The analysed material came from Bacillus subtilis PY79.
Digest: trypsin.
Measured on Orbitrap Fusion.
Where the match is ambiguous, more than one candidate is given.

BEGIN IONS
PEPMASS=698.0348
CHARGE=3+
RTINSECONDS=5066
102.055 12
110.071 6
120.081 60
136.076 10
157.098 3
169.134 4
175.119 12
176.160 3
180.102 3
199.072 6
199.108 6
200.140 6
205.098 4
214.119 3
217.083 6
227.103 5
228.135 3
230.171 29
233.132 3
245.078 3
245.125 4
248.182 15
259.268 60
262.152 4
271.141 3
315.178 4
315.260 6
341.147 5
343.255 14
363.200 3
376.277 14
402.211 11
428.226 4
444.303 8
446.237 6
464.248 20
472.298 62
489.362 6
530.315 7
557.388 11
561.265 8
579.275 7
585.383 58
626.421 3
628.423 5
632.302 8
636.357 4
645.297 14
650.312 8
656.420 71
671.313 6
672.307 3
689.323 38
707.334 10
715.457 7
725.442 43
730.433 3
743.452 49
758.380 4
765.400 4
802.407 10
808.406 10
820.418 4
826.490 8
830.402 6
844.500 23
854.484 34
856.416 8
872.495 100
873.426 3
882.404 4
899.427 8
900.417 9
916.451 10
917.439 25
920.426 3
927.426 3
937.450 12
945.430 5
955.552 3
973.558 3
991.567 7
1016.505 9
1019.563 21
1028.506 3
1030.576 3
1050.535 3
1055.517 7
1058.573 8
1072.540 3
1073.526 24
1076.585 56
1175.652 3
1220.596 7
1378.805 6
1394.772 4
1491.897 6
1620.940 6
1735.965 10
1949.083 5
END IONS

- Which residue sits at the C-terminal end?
  Residue: arginine (R).

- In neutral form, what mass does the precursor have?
  2091.083 Da, which is the difference m/z − 1.00728 multiplied by 3.

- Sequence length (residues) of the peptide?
  A total of 18 residues.

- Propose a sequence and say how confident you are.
  [+229.1629]-LEIASEFGVN[-17.0265]LGADTTSR (0.90)

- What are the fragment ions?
  - 102.06: immonium E
- 120.08: immonium F
- 157.10: int. GV
- 175.12: y1
- 199.07: int. SE-H2O
- 205.10: int. FG
- 217.08: int. SE
- 230.17: intact tag
- 245.13: y2-NH3
- 262.15: y2
- 315.26: a1
- 343.26: b1
- 363.20: y3
- 444.30: a2
- 446.24: y4-H2O
- 464.25: y4
- 472.30: b2
- 557.39: a3
- 561.27: y5-H2O
- 579.28: y5
- 585.38: b3
- 628.42: a4
- 632.30: y6-H2O
- 650.31: y6
- 656.42: b4
- 689.32: y7-H2O
- 707.33: y7
- 715.46: a5
- 725.44: b5-H2O
- 743.45: b5
- 802.41: y8-H2O
- 820.42: y8
- 844.50: a6
- 854.48: b6-H2O
- 872.50: b6
- 899.43: y9-H2O
- 900.42: y9-NH3
- 917.44: y9
- 991.57: a7
- 1016.51: y10
- 1019.56: b7
- 1055.52: y11-H2O
- 1058.57: b8-H2O
- 1073.53: y11
- 1076.59: b8
- 1175.65: b9
- 1220.60: y12

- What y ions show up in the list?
  y1, y2, y3, y4, y5, y6, y7, y8, y9, y10, y11 and y12.

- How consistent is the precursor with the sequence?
  That is an error of +6.6 ppm, since the calculated m/z is 698.0302.